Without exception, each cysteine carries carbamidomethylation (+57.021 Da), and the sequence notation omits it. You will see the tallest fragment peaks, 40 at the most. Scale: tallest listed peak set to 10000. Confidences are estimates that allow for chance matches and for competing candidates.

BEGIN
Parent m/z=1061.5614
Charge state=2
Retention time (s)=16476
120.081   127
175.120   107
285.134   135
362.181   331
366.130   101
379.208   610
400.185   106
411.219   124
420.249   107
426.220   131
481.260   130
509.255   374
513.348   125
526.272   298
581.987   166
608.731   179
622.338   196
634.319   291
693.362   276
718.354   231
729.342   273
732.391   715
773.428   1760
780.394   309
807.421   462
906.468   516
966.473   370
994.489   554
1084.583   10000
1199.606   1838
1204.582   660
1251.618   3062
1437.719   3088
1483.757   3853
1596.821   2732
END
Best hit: QIHFLANVDPVDVWLAER [90%]
Formula: C98H148N26O27
Calculated mass: 2121.1007 Da
Cleavages seen: 7 of 17
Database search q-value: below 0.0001
Order not fixed by the main ion series: Q1-H3, A6-V8, P10-D12, V13-E17
Matched peaks:
120.081	immonium F
175.120	y(1)
285.134	HF internal
362.181	b(3)-NH3
379.208	b(3)
400.185	ANVD internal
509.255	b(4)-NH3
526.272	b(4)
622.338	b(5)-NH3
693.362	b(6)-NH3
773.428	y(6)
807.421	b(7)-NH3
906.468	b(8)-NH3
1084.583	y(9)
1199.606	y(10)
1483.757	y(13)
1596.821	y(14)
Looks chimeric with: FVSDYASVSGLFDVTRDEL, charge 2, m/z 1060.51; its peaks: y(6) 732.391, y(8) 994.489, y(11) 1251.618, y(13) 1437.719

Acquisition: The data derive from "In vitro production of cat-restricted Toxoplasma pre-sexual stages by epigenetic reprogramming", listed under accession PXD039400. Species in the dataset: Homo sapiens and Toxoplasma gondii RH. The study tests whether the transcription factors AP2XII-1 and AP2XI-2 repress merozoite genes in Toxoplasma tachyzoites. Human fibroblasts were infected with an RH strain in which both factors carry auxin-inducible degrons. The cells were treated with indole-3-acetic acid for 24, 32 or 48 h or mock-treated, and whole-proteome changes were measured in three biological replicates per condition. Infected human fibroblasts were lysed in cell lysis buffer. Proteins were stacked on a NuPAGE gel and digested in-gel with trypsin. NanoLC-MS/MS used a 200 cm µPAC column, a 360-min gradient and a Q Exactive HF. Recorded for this sample: strain: RH AP2XII-1 mAID / AP2XI-2 mAID; material: infected human foreskin fibroblast cells; genotype: AP2XII-1 and AP2XI-2 conditional double knockdown (auxin-inducible degron); treatment: indole-3-acetic acid (AP2 depletion); time: 48 h; medium: DMEM with 10% fetal bovine serum. Protease: trypsin. Instrument = Q Exactive HF.